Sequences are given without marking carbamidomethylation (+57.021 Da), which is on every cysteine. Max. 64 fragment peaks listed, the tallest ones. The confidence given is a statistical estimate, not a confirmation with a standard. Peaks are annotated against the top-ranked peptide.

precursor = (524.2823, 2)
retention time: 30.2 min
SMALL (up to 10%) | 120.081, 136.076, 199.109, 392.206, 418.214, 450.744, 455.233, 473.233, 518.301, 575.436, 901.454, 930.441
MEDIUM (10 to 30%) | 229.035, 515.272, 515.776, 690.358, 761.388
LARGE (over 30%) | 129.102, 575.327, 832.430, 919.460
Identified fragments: 518.30 [y4], 575.33 [y5], 690.36 [y6], 761.39 [y7], 832.43 [y8], 919.46 [y9], 473.23 [b5], 392.21 [b8++], 901.45 [y9-H2O], 199.11 [b2-NH3], 515.27 [precursor-H2O++], 120.08 [F immonium]
Call: KSAADGPRVF (0.99)
Molecular formula: C46H74N14O14
Mass error: -0.8 ppm
Intensity explained: 69%
Bond coverage: 7 of 9
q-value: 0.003
From protein: Phenylalanine--tRNA ligase alpha subunit (FARSA, Q9Y285)
Location: 117-126
Observed mass: 1046.550 Da
Order taken from the database: P7-R8, V9-F10

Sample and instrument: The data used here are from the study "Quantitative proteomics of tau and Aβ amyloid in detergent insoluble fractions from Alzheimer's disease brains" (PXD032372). The sample was obtained from Homo sapiens. The digestion used Lys-N. Fragmentation was carried out by HCD, with Orbitrap Eclipse as the instrument.